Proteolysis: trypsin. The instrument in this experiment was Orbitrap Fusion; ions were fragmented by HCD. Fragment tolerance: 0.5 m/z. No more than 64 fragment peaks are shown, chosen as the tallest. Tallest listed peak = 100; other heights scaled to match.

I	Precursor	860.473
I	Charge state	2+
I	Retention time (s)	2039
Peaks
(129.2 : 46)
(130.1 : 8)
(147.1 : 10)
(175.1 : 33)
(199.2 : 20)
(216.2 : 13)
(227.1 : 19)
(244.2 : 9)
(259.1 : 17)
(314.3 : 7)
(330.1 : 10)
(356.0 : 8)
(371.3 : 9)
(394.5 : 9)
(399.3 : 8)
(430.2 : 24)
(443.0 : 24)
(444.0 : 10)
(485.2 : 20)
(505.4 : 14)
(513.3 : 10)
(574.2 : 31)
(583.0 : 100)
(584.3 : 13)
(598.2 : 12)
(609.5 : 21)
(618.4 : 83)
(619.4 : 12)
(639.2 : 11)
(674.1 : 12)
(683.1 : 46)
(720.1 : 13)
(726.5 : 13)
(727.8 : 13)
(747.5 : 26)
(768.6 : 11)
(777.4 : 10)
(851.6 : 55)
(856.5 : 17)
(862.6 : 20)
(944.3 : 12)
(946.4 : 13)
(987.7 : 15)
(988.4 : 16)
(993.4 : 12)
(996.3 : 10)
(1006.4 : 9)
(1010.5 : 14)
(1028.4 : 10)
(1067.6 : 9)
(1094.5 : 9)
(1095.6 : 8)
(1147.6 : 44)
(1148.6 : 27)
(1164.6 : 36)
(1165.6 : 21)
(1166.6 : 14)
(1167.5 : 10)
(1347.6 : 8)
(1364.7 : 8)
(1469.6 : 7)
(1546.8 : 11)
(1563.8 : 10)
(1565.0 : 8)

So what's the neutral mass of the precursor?
Neutral mass = 2 × (m/z − 1.00728) = 1718.931 Da.

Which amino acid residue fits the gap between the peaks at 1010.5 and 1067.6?
Subtraction gives 57.1, which matches the residue mass of glycine (G) (57.0).

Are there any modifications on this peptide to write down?
No, none to report.

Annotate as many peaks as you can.
175.1	y1 +R
430.2	y3 +VR
856.5	y7
1010.5	y9 +PG
1067.6	y10 +G
1164.6	y11 +P
583.0	y11++
618.4	y12++ +A
1364.7	y13 +E
683.1	y13++
747.5	y14++ +E
227.1	b2 +II
485.2	b4 +EE
314.3	y2-NH3
1147.6	y11-NH3
609.5	y12-H2O++
199.2	a2
851.6	parent-H2O++
1148.6	y11-NH3 iso1
1165.6	y11 iso1

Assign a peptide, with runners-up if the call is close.
- IIEEAPGPGISPEVRR (99%)

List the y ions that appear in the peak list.
y1, y3, y7, y9, y10, y11, y12, y13 and y14.